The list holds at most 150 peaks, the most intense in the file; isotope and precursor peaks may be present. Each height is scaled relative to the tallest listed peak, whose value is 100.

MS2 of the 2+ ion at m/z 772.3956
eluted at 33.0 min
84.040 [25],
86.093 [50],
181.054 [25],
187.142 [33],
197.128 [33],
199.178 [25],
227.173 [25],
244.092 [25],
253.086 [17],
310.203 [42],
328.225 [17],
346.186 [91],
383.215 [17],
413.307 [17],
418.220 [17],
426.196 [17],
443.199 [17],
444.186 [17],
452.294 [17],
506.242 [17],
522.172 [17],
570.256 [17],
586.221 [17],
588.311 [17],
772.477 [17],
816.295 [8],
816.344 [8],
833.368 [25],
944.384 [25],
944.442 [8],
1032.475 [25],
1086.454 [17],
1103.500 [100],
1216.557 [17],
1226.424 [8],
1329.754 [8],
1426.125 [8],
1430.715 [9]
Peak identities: y3 (346.186), y7 (833.368), y9 (1032.475), y10 (1103.500), y11 (1216.557), y13 (1430.715), b3 (328.225), y4-H2O (443.199), y4-NH3 (444.186), y7-NH3 (816.295), y8-NH3 (944.384), y10-NH3 (1086.454), b2-H2O (197.128), b3-H2O (310.203), a1 (86.093), a2 (187.142)
Best candidate: ITLIAAQNEEDGNR (confidence 90%)
Modified residues: none; Elemental formula: C63H106N20O25; Calculated mass: 1542.7638 Da; Precursor error: +8.3 ppm; Order taken from the database: T2-L3, A6-Q7, N8-D11, G12-R14

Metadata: The digestion used trypsin.